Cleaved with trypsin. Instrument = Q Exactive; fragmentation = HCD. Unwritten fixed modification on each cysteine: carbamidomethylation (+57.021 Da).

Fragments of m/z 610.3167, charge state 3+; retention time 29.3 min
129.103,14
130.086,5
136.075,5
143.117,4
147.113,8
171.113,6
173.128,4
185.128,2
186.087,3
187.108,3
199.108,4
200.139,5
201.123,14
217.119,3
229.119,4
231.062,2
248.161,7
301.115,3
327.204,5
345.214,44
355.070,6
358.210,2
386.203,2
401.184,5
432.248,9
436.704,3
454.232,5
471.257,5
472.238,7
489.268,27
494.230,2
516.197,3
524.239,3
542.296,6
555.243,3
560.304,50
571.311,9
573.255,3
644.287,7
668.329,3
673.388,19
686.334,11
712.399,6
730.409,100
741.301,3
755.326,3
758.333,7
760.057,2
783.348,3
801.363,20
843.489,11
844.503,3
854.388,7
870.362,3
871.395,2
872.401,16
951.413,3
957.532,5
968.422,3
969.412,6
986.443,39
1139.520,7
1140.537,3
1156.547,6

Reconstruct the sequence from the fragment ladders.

The neutral mass is 1827.928 Da for the 3+ precursor at m/z 610.3167.

From a start of water plus a proton (19.018), the y ions read from the C-terminal end:
y1 147.113: +128.095 = K
y2 248.161: +101.048 = T
y3 345.214: +97.053 = P
y4 432.248: +87.034 = S
y5 489.268: +57.020 = G
y6 560.304: +71.036 = A
y7 673.388: +113.084 = L/I
y8 730.409: +57.021 = G
y9 843.489: +113.080 = L/I
y10 957.532: +114.043 = N
The last y ion falls 871.40 short of MH+, which corresponds to a gap of unknown composition

Start at 1.007 (a proton) and follow the b series from the N-terminus:
b2 229.119: +228.112 = a gap (could be D + L/I, or E + V, or M + P, in either order)
b4 472.238: +243.119 = a gap (could be D + K, or G + W, or R + S, in either order)
b5 571.311: +99.073 = V
b6 686.334: +115.023 = D
b7 801.363: +115.029 = D
b8 872.401: +71.038 = A
b9 986.443: +114.042 = N
b11 1156.547: +170.104 = a gap (could be A + V, or G + L/I, in either order)

Together the steps give {228.112}{243.119}VDDANLGLAGSPTK, with each open stretch written as its mass. L is written for L/I.

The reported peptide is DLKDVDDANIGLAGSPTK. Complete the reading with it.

The gap of 228.112 is DL, calculated 228.111.
The gap of 243.119 is KD, calculated 243.122.
Its calculated mass is 1827.921 Da, and the precursor gives 1827.928.

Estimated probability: 0.99
Identified fragments: 129.103: y(1)-H2O; 130.086: y(1)-NH3; 143.117: internal IG-CO; 147.113: y(1); 171.113: internal IG; 185.128: internal LA; 186.087: internal AN; 199.108: internal PT; 201.123: a(2); 229.119: b(2); 231.062: internal DD; 248.161: y(2); 301.115: internal DAN; 327.204: y(3)-H2O; 345.214: y(3); 401.184: b(7)^2; 432.248: y(4); 436.704: b(8)^2; 454.232: b(4)-H2O; 471.257: y(5)-H2O; 472.238: b(4); 489.268: y(5); 542.296: y(6)-H2O; 560.304: y(6); 571.311: b(5); 668.329: b(6)-H2O; 673.388: y(7); 686.334: b(6); 712.399: y(8)-H2O; 730.409: y(8); 783.348: b(7)-H2O; 801.363: b(7); 843.489: y(9); 854.388: b(8)-H2O; 872.401: b(8); 957.532: y(10); 969.412: b(9)-NH3; 986.443: b(9); 1139.520: b(11)-NH3; 1156.547: b(11)